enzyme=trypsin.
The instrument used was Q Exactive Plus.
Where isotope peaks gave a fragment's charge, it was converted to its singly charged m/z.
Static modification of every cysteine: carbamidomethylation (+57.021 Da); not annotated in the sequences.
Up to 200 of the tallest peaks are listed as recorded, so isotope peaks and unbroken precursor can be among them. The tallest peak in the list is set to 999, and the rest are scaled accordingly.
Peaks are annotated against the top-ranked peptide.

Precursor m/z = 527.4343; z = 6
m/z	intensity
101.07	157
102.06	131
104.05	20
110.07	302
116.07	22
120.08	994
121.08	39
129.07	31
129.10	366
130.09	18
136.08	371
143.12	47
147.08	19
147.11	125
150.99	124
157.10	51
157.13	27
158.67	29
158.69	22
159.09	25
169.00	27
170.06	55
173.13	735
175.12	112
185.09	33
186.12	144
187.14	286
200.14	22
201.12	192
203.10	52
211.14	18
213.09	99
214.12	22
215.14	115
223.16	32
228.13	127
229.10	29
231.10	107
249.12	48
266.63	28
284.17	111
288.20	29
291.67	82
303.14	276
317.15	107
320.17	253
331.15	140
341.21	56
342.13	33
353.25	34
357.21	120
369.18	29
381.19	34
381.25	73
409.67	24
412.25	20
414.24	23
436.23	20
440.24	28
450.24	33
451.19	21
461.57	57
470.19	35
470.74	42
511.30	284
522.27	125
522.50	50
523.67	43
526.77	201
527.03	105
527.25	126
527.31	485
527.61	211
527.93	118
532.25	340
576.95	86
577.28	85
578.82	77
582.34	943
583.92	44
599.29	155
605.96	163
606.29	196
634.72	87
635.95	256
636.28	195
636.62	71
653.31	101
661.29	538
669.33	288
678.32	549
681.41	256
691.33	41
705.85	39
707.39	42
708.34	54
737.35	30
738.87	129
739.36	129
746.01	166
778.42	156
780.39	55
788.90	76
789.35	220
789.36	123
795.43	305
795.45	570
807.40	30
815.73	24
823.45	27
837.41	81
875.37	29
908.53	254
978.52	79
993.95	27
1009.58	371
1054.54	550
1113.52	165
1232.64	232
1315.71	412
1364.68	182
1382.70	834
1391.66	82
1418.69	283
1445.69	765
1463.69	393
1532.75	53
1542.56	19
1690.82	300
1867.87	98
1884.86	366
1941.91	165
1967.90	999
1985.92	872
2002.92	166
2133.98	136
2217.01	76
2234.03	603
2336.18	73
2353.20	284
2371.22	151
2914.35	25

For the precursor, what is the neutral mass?
The m/z less the proton mass (1.00728), all multiplied by 6, is 3158.562 Da.

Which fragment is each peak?
147.11 is y1 +K; 284.17 is y2 +H; 511.30 is y4 +LN; 582.34 is y5 +A; 291.67 is y5++; 681.41 is y6 +V; 341.21 is y6++; 795.45 is y7 +N; 908.53 is y8 +L; 1009.58 is y9 +T; 578.82 is y10++ +F; 2371.22 is y21; 320.17 is b2 +YR; 532.25 is b4 +PD; 266.63 is b4++; 661.29 is b5 +E; 331.15 is b5++; 789.35 is b6 +Q; 738.87 is b12++; 807.40 is b13++ +H; 576.95 is b14+++ +D; 605.96 is b15+++ +S; 129.10 is y1-H2O; 130.09 is y1-NH3; 381.19 is y3-NH3; 778.42 is y7-NH3; 707.39 is y13-H2O++; 2353.20 is y21-H2O; 303.14 is b2-NH3; 1884.86 is b16-H2O; 1985.92 is b17-H2O; 993.95 is b17-NH3++; 2133.98 is b18-NH3; 2234.03 is b19-H2O; 157.10 is int(PS-CO); 173.13 is int(SL-CO); 185.09 is int(PS); 186.12 is int(NV-CO); 187.14 is int(TL-CO); 200.14 is int(LN-CO); 201.12 is int(SL); 213.09 is int(PD); 214.12 is int(NV); 215.14 is int(TL); 228.13 is int(LN); 249.12 is int(TF); 342.13 is int(PDE); 436.23 is int(ALNH); 470.19 is int(PDEQ); 101.07 is immonium Q; 102.06 is immonium E; 110.07 is immonium H; 120.08 is immonium F; 136.08 is immonium Y; 121.08 is immonium F isotope; 577.28 is b14+++ isotope; 606.29 is b15+++ isotope

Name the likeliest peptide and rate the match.
YRPDEQPSLRPHHDSSTFTLNVALNHK (almost certain, 99%)